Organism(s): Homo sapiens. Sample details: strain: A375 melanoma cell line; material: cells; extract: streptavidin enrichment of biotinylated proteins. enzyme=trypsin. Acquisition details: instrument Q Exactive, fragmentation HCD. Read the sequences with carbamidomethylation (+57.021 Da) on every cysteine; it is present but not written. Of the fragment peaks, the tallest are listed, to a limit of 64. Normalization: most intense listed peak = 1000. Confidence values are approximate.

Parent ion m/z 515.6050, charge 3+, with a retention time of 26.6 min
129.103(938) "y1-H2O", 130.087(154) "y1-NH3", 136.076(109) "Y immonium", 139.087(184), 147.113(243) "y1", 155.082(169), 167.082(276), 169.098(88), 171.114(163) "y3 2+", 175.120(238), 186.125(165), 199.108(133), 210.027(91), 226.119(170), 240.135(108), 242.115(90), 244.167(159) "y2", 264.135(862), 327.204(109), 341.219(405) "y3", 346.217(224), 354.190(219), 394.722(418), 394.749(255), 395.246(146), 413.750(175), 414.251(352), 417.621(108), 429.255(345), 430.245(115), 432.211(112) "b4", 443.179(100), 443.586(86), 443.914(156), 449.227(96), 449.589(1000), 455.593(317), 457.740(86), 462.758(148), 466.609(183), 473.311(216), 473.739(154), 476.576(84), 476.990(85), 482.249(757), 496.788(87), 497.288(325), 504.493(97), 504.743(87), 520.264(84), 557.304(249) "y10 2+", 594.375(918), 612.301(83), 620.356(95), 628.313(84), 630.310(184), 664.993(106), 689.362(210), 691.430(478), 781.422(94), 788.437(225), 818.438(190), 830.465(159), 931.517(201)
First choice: SSKEPPSAYKEPPK
Probability: 90%
Theoretical neutral mass: 1543.7882 Da | Mass error: +3.2 ppm | Bonds covered: 4 of 13 | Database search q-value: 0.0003 | Protein's organism: Homo sapiens | Measured neutral mass: 1543.793 Da